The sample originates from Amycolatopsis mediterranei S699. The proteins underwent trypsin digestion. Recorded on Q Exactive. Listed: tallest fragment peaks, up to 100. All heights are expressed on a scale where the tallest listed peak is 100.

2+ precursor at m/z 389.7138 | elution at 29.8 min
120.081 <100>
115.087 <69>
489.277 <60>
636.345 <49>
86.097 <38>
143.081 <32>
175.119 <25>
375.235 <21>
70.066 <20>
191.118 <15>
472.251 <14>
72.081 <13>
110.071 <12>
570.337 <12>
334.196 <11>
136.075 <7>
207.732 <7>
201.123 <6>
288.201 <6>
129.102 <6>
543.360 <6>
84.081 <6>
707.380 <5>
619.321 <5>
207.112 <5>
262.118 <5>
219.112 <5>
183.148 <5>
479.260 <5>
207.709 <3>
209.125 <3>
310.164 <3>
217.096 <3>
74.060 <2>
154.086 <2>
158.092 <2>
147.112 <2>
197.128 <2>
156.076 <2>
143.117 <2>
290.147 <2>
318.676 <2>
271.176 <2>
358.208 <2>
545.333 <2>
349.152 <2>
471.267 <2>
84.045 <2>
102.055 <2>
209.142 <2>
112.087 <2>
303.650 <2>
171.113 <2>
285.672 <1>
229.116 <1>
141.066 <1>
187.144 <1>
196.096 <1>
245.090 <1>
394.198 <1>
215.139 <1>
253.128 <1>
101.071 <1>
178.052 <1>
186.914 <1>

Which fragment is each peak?
L/I immonium = 86.097; R-NH3 immonium = 112.087; a2 = 115.087; F immonium = 120.081; b2 = 143.081; y1-NH3 = 158.092; y1 = 175.119; int. AF-CO = 191.118; int. SL = 201.123; int. AF = 219.112; int. FN = 262.118; y2-NH3 = 271.176; y2 = 288.201; b3 = 290.147; y5-NH3^2 = 310.164; y5^2 = 318.676; int. FNS = 349.152; y3-NH3 = 358.208; y3 = 375.235; y4-H2O = 471.267; y4-NH3 = 472.251; y4 = 489.277; y5-NH3 = 619.321; y5 = 636.345; y6 = 707.380

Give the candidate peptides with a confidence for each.
AAFNSLR
Reliability: 99%

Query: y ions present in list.
y1, y2, y3, y4, y5 and y6.

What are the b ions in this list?
b2 and b3.

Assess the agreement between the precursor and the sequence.
The deviation from the calculated m/z of 389.7139 is -0.4 ppm.

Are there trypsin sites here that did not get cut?
Missed cleavages: none.